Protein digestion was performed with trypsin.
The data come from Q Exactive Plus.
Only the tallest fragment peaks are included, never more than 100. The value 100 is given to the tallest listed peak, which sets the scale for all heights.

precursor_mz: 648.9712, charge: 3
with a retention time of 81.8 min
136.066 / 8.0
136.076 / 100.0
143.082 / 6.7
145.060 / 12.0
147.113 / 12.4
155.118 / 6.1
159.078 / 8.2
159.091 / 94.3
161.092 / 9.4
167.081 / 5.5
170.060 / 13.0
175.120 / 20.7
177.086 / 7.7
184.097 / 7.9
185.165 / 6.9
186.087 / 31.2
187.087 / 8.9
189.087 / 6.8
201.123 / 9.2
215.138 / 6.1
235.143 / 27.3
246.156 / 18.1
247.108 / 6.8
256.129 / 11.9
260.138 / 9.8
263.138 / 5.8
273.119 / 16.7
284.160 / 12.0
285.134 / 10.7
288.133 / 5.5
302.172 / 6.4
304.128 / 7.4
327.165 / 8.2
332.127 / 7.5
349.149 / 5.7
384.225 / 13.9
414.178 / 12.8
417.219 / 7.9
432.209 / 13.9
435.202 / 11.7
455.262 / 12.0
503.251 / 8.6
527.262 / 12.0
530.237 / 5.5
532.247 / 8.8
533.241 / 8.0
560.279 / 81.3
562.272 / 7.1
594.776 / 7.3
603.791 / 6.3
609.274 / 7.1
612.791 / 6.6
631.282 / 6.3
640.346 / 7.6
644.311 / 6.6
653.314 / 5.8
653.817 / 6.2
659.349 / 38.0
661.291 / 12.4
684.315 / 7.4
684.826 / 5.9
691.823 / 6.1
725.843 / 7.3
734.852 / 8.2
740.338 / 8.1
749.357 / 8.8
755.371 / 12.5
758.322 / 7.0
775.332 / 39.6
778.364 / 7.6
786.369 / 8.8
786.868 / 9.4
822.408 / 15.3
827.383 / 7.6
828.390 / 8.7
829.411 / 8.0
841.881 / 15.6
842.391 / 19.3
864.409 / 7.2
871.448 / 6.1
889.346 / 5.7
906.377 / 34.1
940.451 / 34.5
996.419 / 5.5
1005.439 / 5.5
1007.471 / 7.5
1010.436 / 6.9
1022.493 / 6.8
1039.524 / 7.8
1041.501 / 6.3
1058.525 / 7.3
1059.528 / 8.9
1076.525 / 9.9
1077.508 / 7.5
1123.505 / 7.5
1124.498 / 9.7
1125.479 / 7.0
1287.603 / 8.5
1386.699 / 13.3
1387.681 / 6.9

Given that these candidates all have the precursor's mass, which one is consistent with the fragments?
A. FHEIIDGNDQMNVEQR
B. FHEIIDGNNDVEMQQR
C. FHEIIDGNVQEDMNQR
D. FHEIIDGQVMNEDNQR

Pick D, FHEIIDGQVMNEDNQR. b and y ions that find a matching peak: 6 for A, 7 for B, 7 for C and 14 for D.

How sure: 0.90
Interpreted peaks: y1 = 175.12; y3 = 417.22; y4 = 532.25; y5 = 661.29; y6 = 775.33; y7 = 906.38; y8 = 1005.44; b2 = 285.13; b3 = 414.18; b4 = 527.26; b5 = 640.35; b6 = 755.37; b8 = 940.45; b9 = 1039.52; y7-NH3 = 889.35; b9-NH3 = 1022.49